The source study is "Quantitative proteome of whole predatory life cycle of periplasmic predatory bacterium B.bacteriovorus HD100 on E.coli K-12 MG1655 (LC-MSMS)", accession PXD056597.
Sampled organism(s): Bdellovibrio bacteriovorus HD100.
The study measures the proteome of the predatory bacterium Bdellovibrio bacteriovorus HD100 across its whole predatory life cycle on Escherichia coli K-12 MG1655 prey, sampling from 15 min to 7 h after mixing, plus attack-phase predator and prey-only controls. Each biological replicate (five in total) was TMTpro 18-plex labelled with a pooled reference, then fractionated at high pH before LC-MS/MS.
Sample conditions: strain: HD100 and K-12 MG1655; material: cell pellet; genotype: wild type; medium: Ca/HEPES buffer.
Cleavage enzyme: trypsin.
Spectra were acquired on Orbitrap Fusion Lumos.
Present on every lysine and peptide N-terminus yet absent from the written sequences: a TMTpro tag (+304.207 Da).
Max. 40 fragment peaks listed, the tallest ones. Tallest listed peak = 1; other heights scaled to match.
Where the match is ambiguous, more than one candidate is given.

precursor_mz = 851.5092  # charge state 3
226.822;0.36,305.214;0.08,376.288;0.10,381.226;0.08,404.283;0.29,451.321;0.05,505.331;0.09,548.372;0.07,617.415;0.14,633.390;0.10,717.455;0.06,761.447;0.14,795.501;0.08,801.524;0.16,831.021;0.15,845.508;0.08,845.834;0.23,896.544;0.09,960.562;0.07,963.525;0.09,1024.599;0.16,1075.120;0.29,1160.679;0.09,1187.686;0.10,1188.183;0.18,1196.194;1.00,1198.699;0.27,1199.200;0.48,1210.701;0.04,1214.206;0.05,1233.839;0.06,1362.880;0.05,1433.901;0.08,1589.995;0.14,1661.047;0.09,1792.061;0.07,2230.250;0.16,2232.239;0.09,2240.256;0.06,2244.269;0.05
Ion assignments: 451.321 y(1), 548.372 y(2), 801.524 y(4), 1233.839 y(5), 617.415 y(5) 2+, 1362.880 y(6), 1433.901 y(7), 717.455 y(7) 2+, 1589.995 y(9), 795.501 y(9) 2+, 1661.047 y(10), 831.021 y(10) 2+, 1792.061 y(11), 896.544 y(11) 2+, 960.562 y(12) 2+, 1024.599 y(13) 2+, 1075.120 y(14) 2+, 404.283 b(1), 505.331 b(2), 633.390 b(3), 761.447 b(4), 963.525 b(6), 376.288 a(1), 845.508 prec-H2O 3+, 845.834 prec-NH3 3+, 305.214 whole tag
Candidate: VTQQMAGVAEKPRPK (prob. 0.99)
PTMs: only the fixed ones; Elemental formula: C94[13C]21H197N25[15N]6O30S; Calculated mass: 2551.5090 Da; Error: -1.3 ppm; Explained intensity: 50%; Species: Bdellovibrio bacteriovorus; Measured neutral mass: 2551.506 Da